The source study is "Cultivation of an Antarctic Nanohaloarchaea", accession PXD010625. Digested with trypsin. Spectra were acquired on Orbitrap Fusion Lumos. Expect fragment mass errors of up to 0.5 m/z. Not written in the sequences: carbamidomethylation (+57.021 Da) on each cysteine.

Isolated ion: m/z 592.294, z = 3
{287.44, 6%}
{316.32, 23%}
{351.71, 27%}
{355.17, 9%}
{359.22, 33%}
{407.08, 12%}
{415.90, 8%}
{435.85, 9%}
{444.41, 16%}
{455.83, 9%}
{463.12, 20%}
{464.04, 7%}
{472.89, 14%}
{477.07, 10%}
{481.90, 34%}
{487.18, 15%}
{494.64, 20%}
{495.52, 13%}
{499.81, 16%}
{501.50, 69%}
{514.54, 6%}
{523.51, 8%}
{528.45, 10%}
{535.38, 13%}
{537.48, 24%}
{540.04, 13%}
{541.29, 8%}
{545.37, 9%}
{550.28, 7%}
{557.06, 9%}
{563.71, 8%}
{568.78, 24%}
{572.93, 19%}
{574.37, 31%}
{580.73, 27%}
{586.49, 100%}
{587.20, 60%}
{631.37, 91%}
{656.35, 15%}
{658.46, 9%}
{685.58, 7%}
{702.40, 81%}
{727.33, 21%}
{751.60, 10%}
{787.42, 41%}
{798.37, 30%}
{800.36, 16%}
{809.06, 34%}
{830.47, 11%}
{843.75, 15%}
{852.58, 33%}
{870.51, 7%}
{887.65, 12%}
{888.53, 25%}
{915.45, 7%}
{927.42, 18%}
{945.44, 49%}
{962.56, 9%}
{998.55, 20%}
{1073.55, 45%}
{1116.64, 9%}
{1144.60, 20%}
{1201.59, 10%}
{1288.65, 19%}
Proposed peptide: ASDDRIETGQAGSKPSR (firm)
Modifications: none; Matched intensity: 66%; Residues the ladder does not order: P15-R17
Peak labels: y6^2 = 316.32, y7^2 = 351.71, y3 = 359.22, y8^2 = 415.90, y9^2 = 444.41, y13^3 = 463.12, y14^3 = 501.50, b10^2 = 537.48, b5 = 545.37, y11-18^2 = 550.28, b11-18^2 = 563.71, y16^3 = 568.78, b11^2 = 572.93, y5 = 574.37, p-18^3 = 586.49, y6 = 631.37, b6 = 658.46, y7 = 702.40, y14^2 = 751.60, b7 = 787.42, y15^2 = 809.06, y8 = 830.47, y16^2 = 852.58, y9 = 887.65, b8 = 888.53, b9-18 = 927.42, b9 = 945.44, b10 = 1073.55, b11 = 1144.60, b12 = 1201.59, b13 = 1288.65